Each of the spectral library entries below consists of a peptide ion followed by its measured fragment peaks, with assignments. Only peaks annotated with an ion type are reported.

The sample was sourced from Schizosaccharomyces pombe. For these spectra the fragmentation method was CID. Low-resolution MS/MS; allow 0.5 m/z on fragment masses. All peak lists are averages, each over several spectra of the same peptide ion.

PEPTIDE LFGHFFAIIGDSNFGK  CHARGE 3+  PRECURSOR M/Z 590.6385
<pre>
351.2   45 (y3)
419.2   319 (y8++)
523.9   340 (b9++)
552.4   162 (y5 or b10++)
553.1   85 (y15+++)
667.4   264 (y6)
668.5   94 (y6 iso1)
724.3   1000 (y7)
725.4   208 (y7 iso1)
812.5   76 (b15++)
820.4   126 (b7)
837.3   207 (y8)
838.3   43 (y8 iso1)
933.5   553 (b8)
934.6   238 (b8 iso1)
</pre>
Assignment confidence: near certain, 99%